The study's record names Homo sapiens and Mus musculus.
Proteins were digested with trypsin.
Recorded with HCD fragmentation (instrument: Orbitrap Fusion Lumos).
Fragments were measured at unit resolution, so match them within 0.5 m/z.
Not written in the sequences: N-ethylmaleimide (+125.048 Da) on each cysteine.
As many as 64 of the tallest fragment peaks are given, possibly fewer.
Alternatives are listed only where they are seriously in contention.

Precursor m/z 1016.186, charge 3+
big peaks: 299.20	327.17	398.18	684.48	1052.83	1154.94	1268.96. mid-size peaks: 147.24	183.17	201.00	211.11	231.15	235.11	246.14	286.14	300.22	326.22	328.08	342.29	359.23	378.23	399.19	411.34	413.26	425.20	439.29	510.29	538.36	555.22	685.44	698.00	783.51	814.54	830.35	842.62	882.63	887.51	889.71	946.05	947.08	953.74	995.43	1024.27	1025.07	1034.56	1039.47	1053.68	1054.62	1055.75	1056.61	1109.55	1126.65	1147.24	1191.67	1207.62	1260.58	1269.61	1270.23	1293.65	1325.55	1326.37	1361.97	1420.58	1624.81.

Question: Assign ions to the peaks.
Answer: y1+ +K (147.24), y2+ +V (246.14), y3+ +L (359.23), y6+ +PLD (684.48), y7+ +V (783.51), y8+ +V (882.63), y9+ +A (953.74), y10+ +T (1054.62), y11+ +H (1191.67), y16++ (889.71), y17++ +L (946.05), y18++ +V (995.43), y19++ +G (1024.27), y20++ +G (1052.83), y22++ +GF (1154.94), y23++ +C (1268.96), y24++ +L (1325.55), b2+ +YY (327.17), b3+ +A (398.18), b11+ (1269.61), y3-NH3+ (342.29), b9-H2O+ (1039.47), a2+ (299.20), b3+ iso1 (399.19), y6+ iso1 (685.44), y10+ iso1 (1055.75)

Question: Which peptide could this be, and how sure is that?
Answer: {"YYALCGFGGVLSCGLTHTAVVPLDLVK": "99%"}

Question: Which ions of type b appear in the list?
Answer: b2, b3 and b11.

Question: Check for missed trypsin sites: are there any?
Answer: No missed sites.

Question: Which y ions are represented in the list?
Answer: y1, y2, y3, y6, y7, y8, y9, y10, y11, y16, y17, y18, y19, y20, y22, y23 and y24.